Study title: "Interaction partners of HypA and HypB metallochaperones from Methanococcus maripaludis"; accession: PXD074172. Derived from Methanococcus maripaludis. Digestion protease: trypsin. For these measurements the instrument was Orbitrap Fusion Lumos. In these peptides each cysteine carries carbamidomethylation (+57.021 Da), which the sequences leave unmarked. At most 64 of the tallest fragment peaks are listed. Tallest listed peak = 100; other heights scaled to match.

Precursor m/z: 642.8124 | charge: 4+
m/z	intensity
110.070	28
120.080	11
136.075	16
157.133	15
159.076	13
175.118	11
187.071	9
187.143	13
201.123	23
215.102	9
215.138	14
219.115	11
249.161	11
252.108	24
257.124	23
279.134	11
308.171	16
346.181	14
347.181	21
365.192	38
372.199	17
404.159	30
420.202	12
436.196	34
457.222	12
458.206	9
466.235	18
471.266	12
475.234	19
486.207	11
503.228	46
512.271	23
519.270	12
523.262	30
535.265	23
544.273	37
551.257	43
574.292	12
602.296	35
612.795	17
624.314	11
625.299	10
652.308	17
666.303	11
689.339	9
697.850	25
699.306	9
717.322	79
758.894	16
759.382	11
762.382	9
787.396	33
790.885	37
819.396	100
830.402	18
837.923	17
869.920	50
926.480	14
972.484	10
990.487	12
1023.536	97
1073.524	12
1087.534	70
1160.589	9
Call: AGQM(+15.99)VVDITGGEGIHPPNLM(+15.99)VGGMR
Confidence: possible
Close rivals: AGQM(+15.99)VVDITGGEGIHPPNLMVGGM(+15.99)R - possible
Fragment ions under the best match:
| m/z | ion |
|---|---|
| 175.118 | y1 +R |
| 420.202 | y4 +GGM |
| 519.270 | y5 +V |
| 666.303 | y6 +M(+15.99) |
| 990.487 | y9 +PNL |
| 1087.534 | y10 +P |
| 544.273 | y10 2+ |
| 612.795 | y11 2+ +H |
| 697.850 | y13 2+ +GI |
| 762.382 | y14 2+ +E |
| 790.885 | y15 2+ +G |
| 819.396 | y16 2+ +G |
| 869.920 | y17 2+ +T |
| 689.339 | y20 3+ +VDI |
| 257.124 | b3 +AGQ |
| 404.159 | b4 +M(+15.99) |
| 503.228 | b5 +V |
| 602.296 | b6 +V |
| 717.322 | b7 +D |
| 830.402 | b8 +I |
| 926.480 | y9-CH4SO |
| 1023.536 | y10-CH4SO |
| 512.271 | y10-CH4SO 2+ |
| 787.396 | y16-CH4SO 2+ |
| 837.923 | y17-CH4SO 2+ |
| 486.207 | b5-NH3 |
| 699.306 | b7-H2O |
| 475.234 | a5 |
| 159.076 | int. TG |
| 187.071 | int. GE |
| 187.143 | int. IT-CO |
| 215.102 | int. VD |
| 215.138 | int. IT |
| 308.171 | int. GIH |
| 346.181 | int. M(+15.99)VV |
| 110.070 | imm. H |